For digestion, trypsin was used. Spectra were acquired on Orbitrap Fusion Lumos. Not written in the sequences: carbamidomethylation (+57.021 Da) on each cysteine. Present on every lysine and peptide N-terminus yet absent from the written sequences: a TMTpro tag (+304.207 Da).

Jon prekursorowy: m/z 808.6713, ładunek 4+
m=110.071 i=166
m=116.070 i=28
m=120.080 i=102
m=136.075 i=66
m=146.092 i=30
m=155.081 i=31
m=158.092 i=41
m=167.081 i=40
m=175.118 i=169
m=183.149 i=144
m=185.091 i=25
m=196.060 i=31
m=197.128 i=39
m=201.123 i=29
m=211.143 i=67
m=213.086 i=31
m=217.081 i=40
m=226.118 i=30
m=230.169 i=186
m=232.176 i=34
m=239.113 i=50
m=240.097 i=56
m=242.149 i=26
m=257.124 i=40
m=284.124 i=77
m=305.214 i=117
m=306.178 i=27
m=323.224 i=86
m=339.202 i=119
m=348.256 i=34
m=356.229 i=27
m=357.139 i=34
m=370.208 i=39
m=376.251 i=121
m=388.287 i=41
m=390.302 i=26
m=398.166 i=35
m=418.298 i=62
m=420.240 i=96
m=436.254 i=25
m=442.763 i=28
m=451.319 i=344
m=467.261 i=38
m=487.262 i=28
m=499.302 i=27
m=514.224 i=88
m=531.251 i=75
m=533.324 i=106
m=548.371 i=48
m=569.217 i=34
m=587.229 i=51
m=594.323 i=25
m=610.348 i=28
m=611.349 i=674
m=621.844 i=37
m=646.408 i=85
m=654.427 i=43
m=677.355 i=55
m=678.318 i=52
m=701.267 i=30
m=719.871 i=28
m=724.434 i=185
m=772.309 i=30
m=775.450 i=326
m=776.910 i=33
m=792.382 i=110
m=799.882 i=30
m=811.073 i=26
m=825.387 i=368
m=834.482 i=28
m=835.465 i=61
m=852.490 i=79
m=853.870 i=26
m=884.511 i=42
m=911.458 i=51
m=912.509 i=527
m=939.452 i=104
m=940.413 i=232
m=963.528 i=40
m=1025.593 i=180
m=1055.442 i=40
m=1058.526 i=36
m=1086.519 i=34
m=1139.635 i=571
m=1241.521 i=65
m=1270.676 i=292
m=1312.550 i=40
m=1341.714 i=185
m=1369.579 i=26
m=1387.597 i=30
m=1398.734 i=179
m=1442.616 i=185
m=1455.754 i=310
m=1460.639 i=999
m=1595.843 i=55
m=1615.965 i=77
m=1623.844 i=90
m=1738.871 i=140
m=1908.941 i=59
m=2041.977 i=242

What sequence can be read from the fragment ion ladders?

Precursor: m/z 808.6713; charge: 4+; neutral mass: 3230.656 Da.

Series: y; read from: C-terminus; start: water plus a proton (19.018):
y1 451.319: +432.301 = K(+304.21)
y2 611.349: +160.030 = C(+57.02)
y3 724.434: +113.085 = L/I
y4 852.490: +128.056 = Q
The last y ion falls 2379.17 short of MH+, which corresponds to a gap (residues unknown)

From a start of one proton (1.007), the b ions read from the N-terminal end:
b1 420.240: +419.233 = D with the terminal +304.21
b2 533.324: +113.084 = L/I
b3 646.408: +113.084 = L/I
b4 775.450: +129.042 = E
b5 912.509: +137.059 = H
b6 1025.593: +113.084 = L/I
b7 1139.635: +114.042 = N
b8 1270.676: +131.041 = M
b9 1341.714: +71.038 = A
b10 1398.734: +57.020 = G
b11 1455.754: +57.020 = G
b13 1623.844: +168.090 = maybe A + P; order not shown
b14 1738.871: +115.027 = D
b 2041.977: +303.106 = a gap (residues unknown)

Given the precursor mass, the b ion at 2041.977 and the y ion at 852.490 break bonds that are 338.20 apart: a gap (residues unknown)

Result: DLLEHLNMAGG<168.090>D<303.106><338.20>QLCK, incomplete where a mass is shown. Leu and Ile weigh the same, so both are written L.

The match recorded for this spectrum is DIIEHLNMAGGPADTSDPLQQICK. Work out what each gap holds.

Gap 168.090 -> PA (168.090)
Gap 303.106 -> TSD (303.107)
Gap 338.20 -> PLQ (338.195)
Calculated mass 3230.656 Da; observed 3230.656 Da.

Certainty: confident
Annotation:
y1	451.319
y2	611.349
y2++	306.178
y3	724.434
y4	852.490
b1	420.240
b2	533.324
b3	646.408
b4	775.450
b5	912.509
b6	1025.593
b7	1139.635
b8	1270.676
b9	1341.714
b10	1398.734
b11	1455.754
b12++	776.910
b13	1623.844
b14	1738.871
b17	2041.977
y2-NH3	594.323
y4-H2O	834.482
y4-NH3	835.465
y5-NH3	963.528
b11-NH3++	719.871
b15-H2O++	911.458
b16-H2O	1908.941
a5	884.511
a13	1595.843
int(GP)	155.081
int(PL-CO)	183.149
int(DP-CO)	185.091
int(PL)	211.143
int(DP)	213.086
int(DT)	217.081
int(GPA)	226.118
int(LQ)	242.149
int(QQ)	257.124
int(PAD)	284.124
int(PLQ)	339.202
int(LQQ)	370.208
int(PLQQ)	467.261
int(PADTSD)	587.229
imm(H)	110.071
whole tag	305.214
Likely interfering peptide: AWDDFFPGSDR/2 at m/z 808.89, with y1 175.118, y5 531.251, b3 677.355, y6 678.318, b4 792.382, y7 825.387, b5 939.452, y8 940.413, y9 1055.442, b6 1086.519, y10 1241.521